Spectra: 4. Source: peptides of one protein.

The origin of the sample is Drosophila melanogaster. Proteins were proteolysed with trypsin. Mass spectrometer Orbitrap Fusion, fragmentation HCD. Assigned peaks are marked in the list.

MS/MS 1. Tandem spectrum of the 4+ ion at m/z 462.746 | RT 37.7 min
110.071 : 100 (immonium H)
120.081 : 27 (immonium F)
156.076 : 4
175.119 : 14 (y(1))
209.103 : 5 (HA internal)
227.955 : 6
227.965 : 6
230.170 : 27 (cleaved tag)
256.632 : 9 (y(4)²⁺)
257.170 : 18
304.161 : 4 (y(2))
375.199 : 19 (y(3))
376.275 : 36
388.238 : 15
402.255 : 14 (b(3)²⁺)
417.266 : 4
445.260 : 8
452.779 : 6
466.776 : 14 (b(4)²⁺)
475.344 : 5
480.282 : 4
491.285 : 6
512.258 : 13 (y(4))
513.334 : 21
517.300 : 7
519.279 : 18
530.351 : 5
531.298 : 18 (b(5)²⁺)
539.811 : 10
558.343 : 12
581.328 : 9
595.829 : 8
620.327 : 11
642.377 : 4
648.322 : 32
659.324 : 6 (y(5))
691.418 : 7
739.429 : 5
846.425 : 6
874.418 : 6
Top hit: (tmt)-K(tmt)TDEEQFHAER (prob. 99%)

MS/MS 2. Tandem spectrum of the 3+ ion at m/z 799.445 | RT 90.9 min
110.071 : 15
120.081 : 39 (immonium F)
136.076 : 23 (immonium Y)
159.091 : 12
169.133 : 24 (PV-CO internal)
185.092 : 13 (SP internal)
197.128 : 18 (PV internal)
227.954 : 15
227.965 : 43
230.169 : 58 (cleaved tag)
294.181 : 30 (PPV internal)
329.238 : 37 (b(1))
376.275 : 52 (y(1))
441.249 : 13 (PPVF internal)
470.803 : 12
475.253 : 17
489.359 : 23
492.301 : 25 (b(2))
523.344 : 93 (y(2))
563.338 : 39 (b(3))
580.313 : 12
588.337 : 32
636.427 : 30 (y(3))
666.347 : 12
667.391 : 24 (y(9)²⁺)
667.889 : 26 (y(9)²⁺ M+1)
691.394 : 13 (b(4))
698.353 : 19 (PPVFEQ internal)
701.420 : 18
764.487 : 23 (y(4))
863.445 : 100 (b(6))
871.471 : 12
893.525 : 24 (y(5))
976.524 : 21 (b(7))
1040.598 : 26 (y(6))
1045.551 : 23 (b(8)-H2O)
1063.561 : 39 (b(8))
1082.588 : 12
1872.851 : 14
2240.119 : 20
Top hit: (tmt)-VYAQGDISPPVFEQIFK(tmt) (prob. 99%)

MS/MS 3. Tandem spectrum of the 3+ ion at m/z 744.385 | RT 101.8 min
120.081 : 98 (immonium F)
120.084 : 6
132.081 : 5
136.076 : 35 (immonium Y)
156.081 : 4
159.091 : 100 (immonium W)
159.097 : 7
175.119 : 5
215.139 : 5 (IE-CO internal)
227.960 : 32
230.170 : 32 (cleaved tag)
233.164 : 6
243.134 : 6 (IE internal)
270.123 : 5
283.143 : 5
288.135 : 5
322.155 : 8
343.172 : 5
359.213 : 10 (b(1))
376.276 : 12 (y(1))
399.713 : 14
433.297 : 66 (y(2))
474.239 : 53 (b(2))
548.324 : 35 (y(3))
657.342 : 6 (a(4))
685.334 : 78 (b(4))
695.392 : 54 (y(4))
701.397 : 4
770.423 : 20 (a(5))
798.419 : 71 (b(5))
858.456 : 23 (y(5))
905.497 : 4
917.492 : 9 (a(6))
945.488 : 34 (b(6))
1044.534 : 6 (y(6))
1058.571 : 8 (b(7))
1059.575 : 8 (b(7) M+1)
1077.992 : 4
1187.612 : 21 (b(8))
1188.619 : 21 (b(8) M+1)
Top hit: (tmt)-EDPNLFIEWYFN(deam)GK(tmt) (prob. 99%)

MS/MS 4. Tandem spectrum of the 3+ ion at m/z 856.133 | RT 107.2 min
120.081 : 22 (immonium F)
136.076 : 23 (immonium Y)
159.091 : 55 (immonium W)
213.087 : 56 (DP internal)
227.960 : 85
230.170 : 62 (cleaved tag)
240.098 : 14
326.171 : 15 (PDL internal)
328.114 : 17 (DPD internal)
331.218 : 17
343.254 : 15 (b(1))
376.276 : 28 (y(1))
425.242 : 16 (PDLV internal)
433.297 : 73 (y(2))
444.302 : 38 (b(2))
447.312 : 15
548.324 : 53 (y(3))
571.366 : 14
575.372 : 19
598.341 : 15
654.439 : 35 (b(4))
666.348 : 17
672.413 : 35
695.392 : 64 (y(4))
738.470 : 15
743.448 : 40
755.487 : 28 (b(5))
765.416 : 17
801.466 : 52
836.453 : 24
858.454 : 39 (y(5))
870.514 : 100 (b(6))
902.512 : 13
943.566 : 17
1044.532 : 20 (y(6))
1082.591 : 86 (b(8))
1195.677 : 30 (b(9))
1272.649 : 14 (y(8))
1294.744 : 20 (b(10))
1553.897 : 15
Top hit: (tmt)-LTPITDPDLVVEWYFN(deam)GK(tmt) (prob. 99%)

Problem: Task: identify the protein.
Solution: Titin (sls, Q9I7U4).